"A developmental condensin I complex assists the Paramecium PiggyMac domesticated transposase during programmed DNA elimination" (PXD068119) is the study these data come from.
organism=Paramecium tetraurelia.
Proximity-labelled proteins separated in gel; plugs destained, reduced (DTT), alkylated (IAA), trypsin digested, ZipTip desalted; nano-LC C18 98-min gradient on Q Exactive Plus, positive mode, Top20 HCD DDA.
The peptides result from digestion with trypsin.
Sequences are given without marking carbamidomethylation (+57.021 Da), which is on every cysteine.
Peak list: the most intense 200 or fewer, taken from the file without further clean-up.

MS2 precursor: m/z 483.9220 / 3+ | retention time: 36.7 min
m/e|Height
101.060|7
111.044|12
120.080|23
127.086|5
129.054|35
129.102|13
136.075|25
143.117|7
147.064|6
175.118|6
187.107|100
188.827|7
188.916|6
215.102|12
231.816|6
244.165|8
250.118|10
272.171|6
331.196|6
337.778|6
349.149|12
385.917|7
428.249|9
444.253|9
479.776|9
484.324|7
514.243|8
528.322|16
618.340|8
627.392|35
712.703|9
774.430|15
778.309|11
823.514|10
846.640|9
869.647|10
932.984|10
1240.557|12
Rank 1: DVNYALM(+15.99)VGAKPR (near certain, 99%)
Cleavages seen: 8 of 12
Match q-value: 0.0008
Order not shown by the fragments: D1-V2, N3-Y4, G9-K11
Fragment ions: 175.12 y1 +R | 272.17 y2 +P | 528.32 y5 +GAK | 627.39 y6 +V | 774.43 y7 +M(+15.99) | 444.25 y8^2 +L | 479.78 y9^2 +A | 215.10 b2 +DV | 823.51 y8-CH4SO | 187.11 a2 | 349.15 int(NYA) | 136.08 Imm-Y